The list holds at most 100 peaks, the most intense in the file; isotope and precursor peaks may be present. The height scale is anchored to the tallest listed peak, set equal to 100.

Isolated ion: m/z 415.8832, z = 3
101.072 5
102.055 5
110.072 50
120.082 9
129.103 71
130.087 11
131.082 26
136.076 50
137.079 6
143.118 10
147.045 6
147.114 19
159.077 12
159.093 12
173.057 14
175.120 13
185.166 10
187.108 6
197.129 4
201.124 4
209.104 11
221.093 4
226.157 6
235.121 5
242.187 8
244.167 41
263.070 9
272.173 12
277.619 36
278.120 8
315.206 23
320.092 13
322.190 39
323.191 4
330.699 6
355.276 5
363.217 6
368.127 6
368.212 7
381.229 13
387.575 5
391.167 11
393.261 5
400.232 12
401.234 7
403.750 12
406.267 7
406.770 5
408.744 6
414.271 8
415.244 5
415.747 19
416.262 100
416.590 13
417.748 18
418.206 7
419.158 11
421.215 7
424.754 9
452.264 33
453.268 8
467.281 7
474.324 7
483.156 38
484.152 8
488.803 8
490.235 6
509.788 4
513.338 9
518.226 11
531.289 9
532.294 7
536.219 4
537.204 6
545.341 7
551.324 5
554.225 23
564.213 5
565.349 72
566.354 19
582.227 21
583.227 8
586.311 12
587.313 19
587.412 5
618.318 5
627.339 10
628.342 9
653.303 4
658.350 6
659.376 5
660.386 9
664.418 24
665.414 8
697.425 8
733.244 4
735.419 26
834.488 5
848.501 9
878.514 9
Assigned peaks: 110.072: imm(H) | 129.103: y1-H2O | 130.087: y1-NH3 | 136.076: imm(Y) | 137.079: imm(Y) iso1 | 147.114: y1 | 221.093: b2 | 226.157: y2-H2O | 244.167: y2 | 320.092: internal GM[Oxidation]D | 322.190: internal LAH | 323.191: internal LAH iso1 | 363.217: y3-H2O | 368.127: b3 | 381.229: y3 | 419.158: b4-CH4SO | 452.264: y4 | 453.268: y4 iso1 | 483.156: b4 | 518.226: b5-CH4SO | 564.213: b5-H2O | 565.349: y5 | 566.354: y5 iso1 | 582.227: b5 | 583.227: b5 iso1 | 664.418: y6 | 878.514: y8
Top candidate: YGM[Oxidation]DVVLAHPK
Assignment confidence: 99%
Alternative assignments: none found
Modified residues: oxidation on M3
Chemical formula: C56H88N14O16S
Monoisotopic mass: 1244.6223 Da
Mass error: +4.3 ppm
Bond coverage: 9 of 10
Source protein: Aspartate carbamoyltransferase (DEACI_0289, A0A8S0Y0B3)
Organism: Acididesulfobacillus acetoxydans
Order not fixed by the main ion series: Y1-G2
Apparently also in the isolation window: SALKLPSHVPAK (3+, m/z 416.59): 159.077: b2 | 315.206: y3 | 414.271: y4 | 513.338: b5 | 697.425: b7 | 735.419: y7 | 834.488: b8 | 848.501: y8

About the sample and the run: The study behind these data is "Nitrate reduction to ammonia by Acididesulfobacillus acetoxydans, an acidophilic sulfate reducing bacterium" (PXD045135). The sample was obtained from Acididesulfobacillus acetoxydans. Sample details: strain: DSM 29876; material: cells; medium: anoxic basal medium with glycerol and yeast extract; time: mid-exponential phase; treatment: nitrate as electron acceptor (20 mM nitrate). The peptides result from digestion with trypsin. Setup: Orbitrap Exploris 480, HCD.